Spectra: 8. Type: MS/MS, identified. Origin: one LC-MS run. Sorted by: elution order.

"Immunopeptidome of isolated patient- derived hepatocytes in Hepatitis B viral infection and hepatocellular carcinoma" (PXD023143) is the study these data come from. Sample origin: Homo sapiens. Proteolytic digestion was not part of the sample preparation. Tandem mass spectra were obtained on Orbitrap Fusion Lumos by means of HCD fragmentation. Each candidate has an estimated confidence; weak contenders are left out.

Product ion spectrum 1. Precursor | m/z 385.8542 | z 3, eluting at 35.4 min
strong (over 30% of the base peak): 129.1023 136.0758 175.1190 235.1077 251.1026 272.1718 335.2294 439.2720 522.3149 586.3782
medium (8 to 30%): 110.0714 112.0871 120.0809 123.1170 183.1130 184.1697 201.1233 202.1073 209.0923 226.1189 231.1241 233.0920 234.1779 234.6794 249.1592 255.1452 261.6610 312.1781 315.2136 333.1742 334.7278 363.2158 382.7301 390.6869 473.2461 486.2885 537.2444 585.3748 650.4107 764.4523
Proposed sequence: DFLDKQM(+15.99)SR (prob. 90%)
Modified residues: oxidation on M7
Precursor neutral mass: 1154.541 Da
What each peak is: 112.09: immonium R-NH3 | 120.08: immonium F | 175.12: y1 | 235.11: a2 | 333.17: y5^2 | 390.69: y6^2 | 473.25: y4-CH4SO | 537.24: y4

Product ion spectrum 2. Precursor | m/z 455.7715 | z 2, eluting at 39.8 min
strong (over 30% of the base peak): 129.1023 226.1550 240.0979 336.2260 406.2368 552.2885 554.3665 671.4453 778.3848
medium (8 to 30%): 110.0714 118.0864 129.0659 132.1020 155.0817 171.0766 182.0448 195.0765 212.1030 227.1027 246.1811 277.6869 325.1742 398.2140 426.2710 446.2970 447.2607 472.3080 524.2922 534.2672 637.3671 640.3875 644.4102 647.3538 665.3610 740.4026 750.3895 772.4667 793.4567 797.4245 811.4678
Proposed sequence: (-17.03)-QQPKSLKV (prob. 99%)
Modified residues: cyclisation to pyroglutamate on the N-terminus
Precursor neutral mass: 909.528 Da
What each peak is: 118.09: y1 | 212.10: a2 | 226.16: int PK | 240.10: b2 | 246.18: y2 | 336.23: y6^2 | 426.27: int PKSL | 446.30: y4 | 447.26: parent-NH3^2 | 534.27: b5-H2O | 554.37: int PKSLK | 637.37: a6 | 647.35: b6-H2O | 665.36: b6 | 671.45: y6 | 793.46: b7

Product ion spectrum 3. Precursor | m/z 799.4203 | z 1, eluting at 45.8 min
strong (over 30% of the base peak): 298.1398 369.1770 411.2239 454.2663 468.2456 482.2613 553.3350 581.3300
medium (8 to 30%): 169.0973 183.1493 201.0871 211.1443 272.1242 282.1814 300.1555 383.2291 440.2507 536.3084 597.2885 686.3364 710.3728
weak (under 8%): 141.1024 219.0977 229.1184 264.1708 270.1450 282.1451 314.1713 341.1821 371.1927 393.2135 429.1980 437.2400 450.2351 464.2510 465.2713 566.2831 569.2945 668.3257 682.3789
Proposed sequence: LPAEAVEA (prob. 99%)
Modified residues: none
Precursor neutral mass: 798.413 Da
What each peak is: 183.15: a2 | 201.09: y2-H2O | 211.14: b2 | 219.10: y2 | 272.12: int AEA | 282.18: b3 | 298.14: int PAE | 300.16: y3-H2O | 369.18: int PAEA | 371.19: y4-H2O | 383.23: a4 | 393.21: b4-H2O | 411.22: b4 | 429.20: int EAVE | 454.27: a5 | 464.25: b5-H2O | 468.25: int PAEAV | 482.26: b5 | 553.34: a6 | 581.33: b6 | 597.29: int PAEAVE | 668.33: y7-H2O | 682.38: a7 | 686.34: y7 | 710.37: b7

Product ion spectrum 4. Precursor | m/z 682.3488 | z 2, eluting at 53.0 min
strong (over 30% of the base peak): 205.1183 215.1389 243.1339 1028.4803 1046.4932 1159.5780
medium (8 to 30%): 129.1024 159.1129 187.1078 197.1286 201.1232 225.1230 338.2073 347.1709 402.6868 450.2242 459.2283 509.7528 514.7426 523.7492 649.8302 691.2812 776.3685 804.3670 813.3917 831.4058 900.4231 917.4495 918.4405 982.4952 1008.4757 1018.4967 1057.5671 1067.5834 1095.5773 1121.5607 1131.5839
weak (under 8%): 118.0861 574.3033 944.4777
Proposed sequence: EIIGRDM(+15.99)SQISV (prob. 99%)
Modified residues: oxidation on M7
Precursor neutral mass: 1362.683 Da
What each peak is: 118.09: y1 | 187.11: y2-H2O | 201.12: int IS | 205.12: y2 | 215.14: a2 | 225.12: b2-H2O | 243.13: b2 | 338.21: b3-H2O | 514.74: b9-H2O^2 | 523.75: b9^2 | 813.39: b7-H2O | 831.41: b7 | 900.42: b8-H2O | 918.44: b8 | 944.48: y9-CH4SO | 982.50: b9-CH4SO | 1008.48: y9 | 1018.50: a9 | 1028.48: b9-H2O | 1046.49: b9 | 1057.57: y10-CH4SO | 1095.58: b10-CH4SO | 1121.56: y10 | 1131.58: a10 | 1159.58: b10

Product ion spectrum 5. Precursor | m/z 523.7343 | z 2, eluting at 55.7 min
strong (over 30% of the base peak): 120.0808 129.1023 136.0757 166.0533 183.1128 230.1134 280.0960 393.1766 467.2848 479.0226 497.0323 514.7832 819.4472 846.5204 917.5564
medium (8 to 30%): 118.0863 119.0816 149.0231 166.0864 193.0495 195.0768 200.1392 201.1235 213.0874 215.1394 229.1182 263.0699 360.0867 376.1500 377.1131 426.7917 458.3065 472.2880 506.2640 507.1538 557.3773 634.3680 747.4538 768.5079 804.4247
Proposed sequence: TQYIFNNM(+15.99) (prob. 99%)
Modified residues: oxidation on M8
Precursor neutral mass: 1045.454 Da
What each peak is: 120.08: immonium F | 136.08: immonium Y | 166.05: y1 | 213.09: b2-NH3 | 230.11: b2 | 263.07: y2-NH3 | 280.10: y2 | 376.15: b3-NH3 | 377.11: y3-NH3 | 393.18: b3 | 506.26: b4
Probably co-isolated: KAVIRVNVF/2 at m/z 523.33, with 166.09: y1 | 200.14: b2 | 634.37: y5 | 747.45: y6 | 846.52: y7 | 917.56: y8

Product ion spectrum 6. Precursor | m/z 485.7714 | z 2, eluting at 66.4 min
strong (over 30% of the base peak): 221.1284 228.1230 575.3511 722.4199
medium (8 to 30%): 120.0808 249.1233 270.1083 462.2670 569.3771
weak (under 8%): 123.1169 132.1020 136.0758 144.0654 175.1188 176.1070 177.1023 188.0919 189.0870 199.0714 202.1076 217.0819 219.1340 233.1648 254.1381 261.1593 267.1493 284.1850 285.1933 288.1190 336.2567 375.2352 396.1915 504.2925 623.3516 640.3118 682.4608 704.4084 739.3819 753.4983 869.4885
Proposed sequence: TFFLSRTV (prob. 99%)
Modified residues: none
Precursor neutral mass: 969.528 Da
What each peak is: 120.08: immonium F | 219.13: y2 | 221.13: a2 | 233.16: int FL-CO | 249.12: b2 | 261.16: int FL | 375.24: y3 | 396.19: b3 | 462.27: y4 | 504.29: int FLSR | 575.35: y5 | 704.41: y6-H2O | 722.42: y6 | 869.49: y7

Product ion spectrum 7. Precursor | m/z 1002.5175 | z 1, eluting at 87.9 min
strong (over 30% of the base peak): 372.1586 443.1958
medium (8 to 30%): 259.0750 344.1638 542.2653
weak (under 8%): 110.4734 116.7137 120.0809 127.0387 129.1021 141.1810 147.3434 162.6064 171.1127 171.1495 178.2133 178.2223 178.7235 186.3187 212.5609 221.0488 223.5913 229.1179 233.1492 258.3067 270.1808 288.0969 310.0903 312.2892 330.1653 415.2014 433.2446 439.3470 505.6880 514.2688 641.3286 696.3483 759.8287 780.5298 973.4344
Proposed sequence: (-17.03)-QM(+15.99)LAVVETI (prob. 99%)
Modified residues: cyclisation to pyroglutamate on the N-terminus and oxidation on M2
Precursor neutral mass: 1001.510 Da
What each peak is: 171.11: int AV | 229.12: int VE | 233.15: y2 | 259.08: b2 | 270.18: int AVV | 330.17: int VET | 344.16: a3 | 372.16: b3 | 415.20: a4 | 443.20: b4 | 514.27: a5 | 542.27: b5 | 641.33: b6

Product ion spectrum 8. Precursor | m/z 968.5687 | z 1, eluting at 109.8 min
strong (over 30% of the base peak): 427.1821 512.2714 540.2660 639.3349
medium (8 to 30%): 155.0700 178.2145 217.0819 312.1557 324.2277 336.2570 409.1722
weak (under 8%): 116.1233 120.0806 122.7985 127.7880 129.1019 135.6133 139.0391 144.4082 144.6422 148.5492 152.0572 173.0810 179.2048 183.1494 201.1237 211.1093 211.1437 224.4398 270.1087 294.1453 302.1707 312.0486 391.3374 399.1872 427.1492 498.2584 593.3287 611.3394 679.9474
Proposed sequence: (-17.03)-QVTDIVVLV (prob. 98%)
Modified residues: cyclisation to pyroglutamate on the N-terminus
Precursor neutral mass: 967.561 Da
What each peak is: 201.12: int VT | 211.11: b2 | 217.08: int TD | 312.16: b3 | 399.19: a4 | 409.17: b4-H2O | 427.18: b4 | 512.27: a5 | 540.27: b5 | 611.34: a6 | 639.33: b6